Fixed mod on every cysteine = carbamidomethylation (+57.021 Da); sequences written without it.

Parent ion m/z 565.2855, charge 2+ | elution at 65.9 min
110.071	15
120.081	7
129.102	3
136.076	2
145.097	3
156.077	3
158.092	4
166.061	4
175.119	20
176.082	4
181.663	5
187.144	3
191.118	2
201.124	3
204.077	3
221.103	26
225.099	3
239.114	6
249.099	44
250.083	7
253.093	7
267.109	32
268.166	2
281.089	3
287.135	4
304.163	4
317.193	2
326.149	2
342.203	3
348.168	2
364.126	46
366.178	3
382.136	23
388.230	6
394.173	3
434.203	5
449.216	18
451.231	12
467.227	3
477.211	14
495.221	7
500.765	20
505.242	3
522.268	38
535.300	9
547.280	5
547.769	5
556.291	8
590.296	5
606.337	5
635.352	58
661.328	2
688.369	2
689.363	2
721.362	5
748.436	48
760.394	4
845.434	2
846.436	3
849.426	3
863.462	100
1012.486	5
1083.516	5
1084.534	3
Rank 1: EHDILAFER [99%]
Formula: C50H76N14O16
Precursor mass error: +0.1 ppm
Intensity explained: 76%
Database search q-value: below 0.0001
Protein: DUF3263 domain-containing protein (Rv0430, P96276)
Position in protein: 25-33
Species: Mycobacterium tuberculosis
Neutral mass: 1128.556 Da
Ions assigned: y7 863.462 | y5 635.352 | y6 748.436 | b3-H2O 364.126 | b2-H2O 249.099 | y4 522.268 | b2 267.109 | b3 382.136 | y8++ 500.765 | y1 175.119 | imm(H) 110.071 | b4-H2O 477.211 | y3 451.231 | internal HD 253.093 | b4 495.221 | imm(F) 120.081 | a2 239.114 | y3-NH3 434.203 | b5-H2O 590.296 | y2-NH3 287.135 | y1-NH3 158.092 | y2 304.163 | internal DIL 342.203 | y4-NH3 505.242 | y7-NH3 846.436 | internal HDI 366.178 | internal HD-CO 225.099 | a4 467.227 | b6-H2O 661.328

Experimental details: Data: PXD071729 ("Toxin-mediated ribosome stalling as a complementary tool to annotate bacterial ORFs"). Sample source (organism): Mycobacterium tuberculosis H37Rv. Cleaved with trypsin. The mass spectrometer was Orbitrap Eclipse.